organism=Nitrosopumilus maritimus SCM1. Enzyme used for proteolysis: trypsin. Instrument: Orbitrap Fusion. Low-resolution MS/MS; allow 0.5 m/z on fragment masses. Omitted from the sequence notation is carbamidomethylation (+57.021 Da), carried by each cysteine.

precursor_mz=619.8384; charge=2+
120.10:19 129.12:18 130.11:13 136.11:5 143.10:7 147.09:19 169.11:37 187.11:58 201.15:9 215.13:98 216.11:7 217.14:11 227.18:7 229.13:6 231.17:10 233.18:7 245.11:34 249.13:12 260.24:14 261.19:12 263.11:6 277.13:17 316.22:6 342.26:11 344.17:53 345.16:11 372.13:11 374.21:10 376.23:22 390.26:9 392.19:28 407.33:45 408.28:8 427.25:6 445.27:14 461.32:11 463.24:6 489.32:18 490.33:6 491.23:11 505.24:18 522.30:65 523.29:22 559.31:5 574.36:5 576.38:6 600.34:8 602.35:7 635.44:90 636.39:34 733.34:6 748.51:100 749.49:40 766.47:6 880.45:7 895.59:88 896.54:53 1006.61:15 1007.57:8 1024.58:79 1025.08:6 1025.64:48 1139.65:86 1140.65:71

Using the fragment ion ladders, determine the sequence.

The precursor ion at m/z 619.8384 carries charge 2+, so its neutral mass is 1237.662 Da.

Take water plus a proton (19.018) as the start and read the y series from the C-terminus:
y1 147.09: +128.07 = K/Q
y2 260.24: +113.15 = L/I
y3 407.33: +147.09 = F
y4 522.30: +114.97 = D
y5 635.44: +113.14 = L/I
y6 748.51: +113.07 = L/I
y7 895.59: +147.08 = F
y8 1024.58: +128.99 = E
y9 1139.65: +115.07 = D
Last y ion to MH+: 99.02 = V

From the N-terminus, the b series, with one proton (1.007) as its origin:
b2 215.13: +214.12 = a gap that fits D + V, or L/I + T (order open)
b3 344.17: +129.04 = E
b4 491.23: +147.06 = F

The matched sequence, VDEFLLDFLK, has a theoretical mass of 1237.659 Da. The mass differences alone cannot distinguish L from I or K from Q.

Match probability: 0.99
Assignments: 120.10 immonium F | 129.12 y1-H2O | 147.09 y1 | 187.11 a2 | 215.13 b2 | 260.24 y2 | 316.22 a3 | 344.17 b3 | 390.26 y3-NH3 | 407.33 y3 | 408.28 y3 M+1 | 463.24 a4 | 491.23 b4 | 505.24 y4-NH3 | 522.30 y4 | 523.29 y4 M+1 | 576.38 a5 | 635.44 y5 | 636.39 y5 M+1 | 748.51 y6 | 749.49 y6 M+1 | 895.59 y7 | 896.54 y7 M+1 | 1006.61 y8-H2O | 1024.58 y8 | 1139.65 y9 | 1140.65 y9 M+1